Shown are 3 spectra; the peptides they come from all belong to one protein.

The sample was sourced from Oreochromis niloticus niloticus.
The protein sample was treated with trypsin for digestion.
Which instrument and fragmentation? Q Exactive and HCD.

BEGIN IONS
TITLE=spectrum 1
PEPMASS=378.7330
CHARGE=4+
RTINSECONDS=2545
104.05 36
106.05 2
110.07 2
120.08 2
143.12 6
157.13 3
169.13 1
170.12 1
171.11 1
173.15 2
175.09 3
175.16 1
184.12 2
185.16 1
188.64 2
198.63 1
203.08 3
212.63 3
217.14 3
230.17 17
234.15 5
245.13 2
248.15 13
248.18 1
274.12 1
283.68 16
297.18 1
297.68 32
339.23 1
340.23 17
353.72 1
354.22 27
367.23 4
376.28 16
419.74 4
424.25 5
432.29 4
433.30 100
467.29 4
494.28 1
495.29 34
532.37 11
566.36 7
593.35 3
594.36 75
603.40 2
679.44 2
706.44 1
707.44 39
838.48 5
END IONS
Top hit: [+229.1629]-HGAVIMAAVGK[+229.1629] (0.99)
What each peak is: 376.28 -> y1, 188.64 -> y1++, 433.30 -> y2, 532.37 -> y3, 603.40 -> y4, 367.23 -> b1, 184.12 -> b1++, 424.25 -> b2, 212.63 -> b2++, 495.29 -> b3, 248.15 -> b3++, 594.36 -> b4, 297.68 -> b4++, 707.44 -> b5, 354.22 -> b5++, 838.48 -> b6, 419.74 -> b6++, 339.23 -> a1, 467.29 -> a3, 566.36 -> a4, 679.44 -> a5, 143.12 -> int(AV-CO), 171.11 -> int(AV), 175.09 -> int(MA-CO), 203.08 -> int(MA), 217.14 -> int(IM-CO), 245.13 -> int(IM), 274.12 -> int(MAA), 104.05 -> immonium M, 110.07 -> immonium H, 230.17 -> whole tag

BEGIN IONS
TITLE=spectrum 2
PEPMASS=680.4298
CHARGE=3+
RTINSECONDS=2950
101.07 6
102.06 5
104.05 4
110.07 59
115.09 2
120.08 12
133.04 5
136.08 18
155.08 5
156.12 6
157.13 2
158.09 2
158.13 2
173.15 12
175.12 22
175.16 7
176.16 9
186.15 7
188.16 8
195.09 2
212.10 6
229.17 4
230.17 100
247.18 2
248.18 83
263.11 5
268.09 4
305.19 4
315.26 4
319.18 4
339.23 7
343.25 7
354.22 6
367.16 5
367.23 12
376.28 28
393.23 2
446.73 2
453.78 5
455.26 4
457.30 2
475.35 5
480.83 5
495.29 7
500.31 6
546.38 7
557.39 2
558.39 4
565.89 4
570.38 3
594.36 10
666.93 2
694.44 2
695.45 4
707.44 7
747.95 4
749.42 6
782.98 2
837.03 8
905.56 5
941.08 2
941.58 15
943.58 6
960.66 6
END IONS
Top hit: [+229.1629]-HGAVIMAAVGK[+229.1629]AVK[+229.1629] (0.99)
What each peak is: 376.28 -> y1, 475.35 -> y2, 546.38 -> y3, 960.66 -> y5, 480.83 -> y5++, 565.89 -> y7++, 666.93 -> y9++, 837.03 -> y13++, 367.23 -> b1, 495.29 -> b3, 594.36 -> b4, 707.44 -> b5, 354.22 -> b5++, 455.26 -> b7++, 782.98 -> b12++, 339.23 -> a1, 104.05 -> immonium M, 110.07 -> immonium H, 230.17 -> whole tag

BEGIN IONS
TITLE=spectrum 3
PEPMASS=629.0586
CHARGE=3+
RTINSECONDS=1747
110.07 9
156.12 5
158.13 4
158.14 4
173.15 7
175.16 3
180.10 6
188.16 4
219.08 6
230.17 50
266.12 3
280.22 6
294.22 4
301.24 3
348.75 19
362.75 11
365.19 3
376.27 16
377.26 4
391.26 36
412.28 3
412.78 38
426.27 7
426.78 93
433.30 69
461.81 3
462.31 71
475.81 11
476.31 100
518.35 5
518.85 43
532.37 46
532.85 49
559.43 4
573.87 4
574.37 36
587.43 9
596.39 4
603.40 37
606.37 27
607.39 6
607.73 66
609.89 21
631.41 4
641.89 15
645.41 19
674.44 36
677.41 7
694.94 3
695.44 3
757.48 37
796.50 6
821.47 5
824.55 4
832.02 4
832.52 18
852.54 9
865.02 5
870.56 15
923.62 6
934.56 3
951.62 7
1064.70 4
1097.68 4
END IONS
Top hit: [+229.1629]-K[+229.1629]HGAVIM[+15.9949]AAVGK[+229.1629] (0.99)
What each peak is: 376.27 -> y1, 433.30 -> y2, 532.37 -> y3, 603.40 -> y4, 674.44 -> y5, 821.47 -> y6, 934.56 -> y7, 587.43 -> b1, 294.22 -> b1++, 362.75 -> b2++, 391.26 -> b3++, 852.54 -> b4, 426.78 -> b4++, 951.62 -> b5, 476.31 -> b5++, 1064.70 -> b6, 532.85 -> b6++, 606.37 -> b7++, 641.89 -> b8++, 677.41 -> b9++, 757.48 -> y6-CH4SO, 870.56 -> y7-CH4SO, 1097.68 -> y10-CH4SO, 559.43 -> a1, 824.55 -> a4, 923.62 -> a5, 607.73 -> precursor-CH4SO+++, 219.08 -> int(M[+15.9949]A), 266.12 -> int(HGA), 365.19 -> int(HGAV), 110.07 -> immonium H, 230.17 -> whole tag

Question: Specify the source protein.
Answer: Hemoglobin subunit alpha-B (LOC109201896, A0A669CKH1).

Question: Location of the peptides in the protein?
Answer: KHGAVIMAAVGK (59-70), HGAVIMAAVGK (60-70), HGAVIMAAVGKAVK (60-73).

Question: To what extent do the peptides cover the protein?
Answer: 10% (15 of 143 residues).